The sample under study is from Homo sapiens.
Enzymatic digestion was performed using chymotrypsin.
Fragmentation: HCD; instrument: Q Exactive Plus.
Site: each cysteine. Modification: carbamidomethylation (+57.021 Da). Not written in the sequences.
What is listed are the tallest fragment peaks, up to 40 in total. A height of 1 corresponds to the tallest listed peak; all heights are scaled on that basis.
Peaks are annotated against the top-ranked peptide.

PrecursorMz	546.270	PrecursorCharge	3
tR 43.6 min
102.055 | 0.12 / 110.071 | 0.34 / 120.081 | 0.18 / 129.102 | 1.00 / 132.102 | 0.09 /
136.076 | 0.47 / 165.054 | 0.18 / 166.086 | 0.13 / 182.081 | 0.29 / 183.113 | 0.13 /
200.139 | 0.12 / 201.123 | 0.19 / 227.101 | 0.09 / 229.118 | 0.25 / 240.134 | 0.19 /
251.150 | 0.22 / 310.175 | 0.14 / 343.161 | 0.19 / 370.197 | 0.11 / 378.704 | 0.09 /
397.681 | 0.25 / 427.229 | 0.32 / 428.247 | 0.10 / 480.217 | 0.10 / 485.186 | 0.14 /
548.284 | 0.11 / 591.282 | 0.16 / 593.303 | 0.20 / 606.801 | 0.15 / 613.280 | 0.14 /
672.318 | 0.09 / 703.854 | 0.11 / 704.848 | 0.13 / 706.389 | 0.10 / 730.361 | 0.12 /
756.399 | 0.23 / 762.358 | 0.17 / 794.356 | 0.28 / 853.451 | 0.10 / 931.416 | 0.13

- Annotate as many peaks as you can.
  182.08 = y1 +Y, 310.18 = y2 +K, 794.36 = y6, 397.68 = y6++, 931.42 = y7 +H, 591.28 = y9++ +HL, 704.85 = y11++ +NI, 762.36 = y12++ +D, 229.12 = b2 +LD, 343.16 = b3 +N, 593.30 = b5 +IH, 706.39 = b6 +L, 201.12 = a2, 227.10 = int(PE), 251.15 = int(IH), 480.22 = int(DNIH), 485.19 = int(PEEE), 613.28 = int(PEEEK), 102.06 = immonium E, 110.07 = immonium H, 136.08 = immonium Y

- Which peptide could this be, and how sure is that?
  LDNIHLHPEEEKY (confidence 99%)

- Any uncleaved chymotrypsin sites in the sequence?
  2 skipped, after L1 and L6.

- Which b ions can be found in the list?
  b2, b3, b5 and b6.

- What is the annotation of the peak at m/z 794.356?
  The ion observed at m/z 794.356 is y6. It represents the last 6 residues (PEEEKY), charge 1+.

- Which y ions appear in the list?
  y1, y2, y6, y7, y9, y11 and y12.